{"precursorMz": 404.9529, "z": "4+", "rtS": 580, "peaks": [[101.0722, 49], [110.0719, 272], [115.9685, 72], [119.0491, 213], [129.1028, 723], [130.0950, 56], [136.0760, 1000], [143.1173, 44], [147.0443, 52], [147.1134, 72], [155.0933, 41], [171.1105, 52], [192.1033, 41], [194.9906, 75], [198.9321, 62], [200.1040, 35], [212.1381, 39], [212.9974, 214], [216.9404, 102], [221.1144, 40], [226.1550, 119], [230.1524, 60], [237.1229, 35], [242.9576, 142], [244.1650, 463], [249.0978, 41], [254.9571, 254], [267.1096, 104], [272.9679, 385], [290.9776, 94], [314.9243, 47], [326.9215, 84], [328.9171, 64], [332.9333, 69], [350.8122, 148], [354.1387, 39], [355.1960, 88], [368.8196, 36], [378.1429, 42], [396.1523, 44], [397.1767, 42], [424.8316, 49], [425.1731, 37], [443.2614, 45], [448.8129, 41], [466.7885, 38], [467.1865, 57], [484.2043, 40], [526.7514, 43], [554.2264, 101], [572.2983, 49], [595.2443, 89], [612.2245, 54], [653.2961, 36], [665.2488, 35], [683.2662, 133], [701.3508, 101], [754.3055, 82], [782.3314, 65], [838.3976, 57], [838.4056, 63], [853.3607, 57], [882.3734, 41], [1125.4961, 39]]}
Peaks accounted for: 147.1134 [y1]; 244.1650 [y2]; 443.2614 [y4]; 572.2983 [y5]; 701.3508 [y6]; 838.4056 [y7]; 1125.4961 [y10]; 129.1028 [y1-H2O]; 226.1550 [y2-H2O]; 355.1960 [y3-NH3]; 237.1229 [a2]; 354.1387 [int SEH]; 378.1429 [int EHE-H2O]; 396.1523 [int EHE]; 467.1865 [int HEEA]; 101.0722 [imm. Q]; 110.0719 [imm. H]; 136.0760 [imm. Y]
Candidates, best first:
1. YTKVASEHEEAQPK (confidence 99%)
Mods: none | Formula: C70H109N19O25 | Calculated monoisotopic mass: 1615.7842 Da | Mass error: -1.1 ppm | Matched intensity: 47% | Organism: Corynebacterium glutamicum | Order not shown by the fragments: Y1-V4, A5-E7, A11-Q12

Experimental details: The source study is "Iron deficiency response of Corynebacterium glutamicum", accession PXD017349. The sample originates from Corynebacterium glutamicum ATCC 13032. The sample: strain: ATCC 13032; genotype: wild type; material: cells; medium: glucose minimal medium; time: late exponential phase; treatment: regular iron; dose: 36 µM iron. Protease: trypsin. The mass spectrometer was TripleTOF 6600.